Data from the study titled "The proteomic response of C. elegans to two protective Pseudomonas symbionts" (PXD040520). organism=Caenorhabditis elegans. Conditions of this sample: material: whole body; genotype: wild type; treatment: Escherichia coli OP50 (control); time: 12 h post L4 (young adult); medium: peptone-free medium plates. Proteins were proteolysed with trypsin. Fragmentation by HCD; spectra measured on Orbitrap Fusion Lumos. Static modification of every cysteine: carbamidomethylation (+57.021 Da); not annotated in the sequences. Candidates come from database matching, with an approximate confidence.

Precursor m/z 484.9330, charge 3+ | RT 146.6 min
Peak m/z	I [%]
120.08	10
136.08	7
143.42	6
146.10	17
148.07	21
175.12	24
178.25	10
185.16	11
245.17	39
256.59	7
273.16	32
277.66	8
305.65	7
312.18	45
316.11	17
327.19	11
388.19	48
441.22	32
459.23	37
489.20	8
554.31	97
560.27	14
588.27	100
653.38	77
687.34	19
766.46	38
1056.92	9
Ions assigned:
| m/z | ion |
|---|---|
| 175.12 | y1 +R |
| 312.18 | y2 +H |
| 441.22 | y3 +E |
| 554.31 | y4 +L |
| 277.66 | y4++ |
| 653.38 | y5 +V |
| 327.19 | y5++ |
| 766.46 | y6 +L |
| 273.16 | b2 +[+26.0157]-VF |
| 388.19 | b3 +D |
| 459.23 | b4 +A |
| 588.27 | b5 +E |
| 687.34 | b6 +V |
| 245.17 | a2 |
| 120.08 | imm F |
First choice: [+26.0157]-VFDAEVLVLEHR (high, 90%)
Calculated mass: 1451.7773 Da; Precursor error: -0.1 ppm; Share of listed intensity explained: 82%; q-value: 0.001; Protein: Tr-type G domain-containing protein (erfa-3, O45622); Order not fixed by the main ion series: V1-F2